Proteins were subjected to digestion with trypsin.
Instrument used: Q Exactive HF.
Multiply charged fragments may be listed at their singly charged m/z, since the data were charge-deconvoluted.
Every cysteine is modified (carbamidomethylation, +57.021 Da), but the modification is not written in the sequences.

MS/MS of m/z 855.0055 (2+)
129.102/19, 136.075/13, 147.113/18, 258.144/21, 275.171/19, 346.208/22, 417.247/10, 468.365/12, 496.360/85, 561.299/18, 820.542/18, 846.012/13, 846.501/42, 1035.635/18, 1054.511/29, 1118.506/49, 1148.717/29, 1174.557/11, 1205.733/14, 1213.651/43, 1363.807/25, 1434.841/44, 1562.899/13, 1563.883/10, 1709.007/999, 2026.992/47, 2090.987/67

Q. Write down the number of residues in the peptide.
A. Number of residues: 16.

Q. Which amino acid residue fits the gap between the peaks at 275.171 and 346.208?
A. Peak-to-peak difference 71.037; matches alanine (A), residue mass 71.037.

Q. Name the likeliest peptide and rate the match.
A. RLLIPQVSQLGSAAQK
ID confidence: 99%

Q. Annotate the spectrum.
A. p 1709.007 | b4 496.360 | b14 1434.841 | y12 1213.651 | p-NH3++ 846.501 | b10 1148.717 | b13 1363.807 | y3 346.208 | y2-NH3 258.144 | y2 275.171 | y1-H2O 129.102 | b7 820.542 | y1 147.113 | b9 1035.635 | y6 561.299 | b11 1205.733 | b15 1562.899 | a4 468.365 | y4 417.247

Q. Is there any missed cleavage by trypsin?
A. 1, C-terminal to R1.

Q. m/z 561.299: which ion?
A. m/z 561.299 is identified as y6, representing the last 6 residues (GSAAQK), charge 1+.

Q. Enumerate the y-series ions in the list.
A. y1, y2, y3, y4, y6 and y12.